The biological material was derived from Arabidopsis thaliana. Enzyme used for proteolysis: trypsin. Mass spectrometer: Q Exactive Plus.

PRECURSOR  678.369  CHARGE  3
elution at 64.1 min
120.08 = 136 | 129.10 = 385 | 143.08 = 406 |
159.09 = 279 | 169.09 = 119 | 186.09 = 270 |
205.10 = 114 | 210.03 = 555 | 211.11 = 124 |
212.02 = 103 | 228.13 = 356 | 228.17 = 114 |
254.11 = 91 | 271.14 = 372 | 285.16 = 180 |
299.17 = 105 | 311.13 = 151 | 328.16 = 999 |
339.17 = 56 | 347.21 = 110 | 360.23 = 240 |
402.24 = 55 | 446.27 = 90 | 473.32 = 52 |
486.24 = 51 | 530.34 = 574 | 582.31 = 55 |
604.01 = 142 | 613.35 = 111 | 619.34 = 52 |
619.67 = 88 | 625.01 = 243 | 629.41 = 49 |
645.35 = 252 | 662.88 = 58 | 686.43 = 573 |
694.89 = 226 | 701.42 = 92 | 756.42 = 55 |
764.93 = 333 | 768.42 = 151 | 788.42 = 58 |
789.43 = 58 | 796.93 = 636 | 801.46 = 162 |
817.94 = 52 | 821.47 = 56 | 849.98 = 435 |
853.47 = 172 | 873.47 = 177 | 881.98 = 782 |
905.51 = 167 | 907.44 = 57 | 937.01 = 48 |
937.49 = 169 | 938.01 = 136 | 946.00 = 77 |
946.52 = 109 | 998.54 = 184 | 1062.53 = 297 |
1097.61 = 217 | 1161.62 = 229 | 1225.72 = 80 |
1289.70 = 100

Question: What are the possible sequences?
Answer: [+43.0058]-VQGLGFVKVNM[+15.9949]DGVGIGRK
How sure: 85%

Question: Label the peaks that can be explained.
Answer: 120.08 is imm(F), 129.10 is y1-H2O, 143.08 is b1, 186.09 is internal QG, 205.10 is internal GF, 228.13 is internal GLG, 228.17 is internal VK, 254.11 is b2-NH3, 271.14 is b2, 299.17 is internal QGL, 311.13 is b3-NH3, 328.16 is b3, 360.23 is y3, 473.32 is y4, 530.34 is y5, 613.35 is y12-CH4SO++, 629.41 is y6, 645.35 is y12++, 662.88 is y13-CH4SO++, 686.43 is y7, 694.89 is y13++, 764.93 is y15-CH4SO++, 768.42 is y14++, 788.42 is y15-NH3++, 796.93 is y15++, 801.46 is y8, 821.47 is y16-CH4SO++, 849.98 is y17-CH4SO++, 853.47 is y16++, 873.47 is y17-NH3++, 881.98 is y17++, 937.01 is y18-H2O++, 998.54 is y10-CH4SO, 1062.53 is y10, 1097.61 is y11-CH4SO, 1161.62 is y11, 1289.70 is y12

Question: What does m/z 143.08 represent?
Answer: The annotation at m/z 143.08 is b1, which stands for the first residue (V), charge 1+.

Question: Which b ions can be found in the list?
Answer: b1, b2 and b3.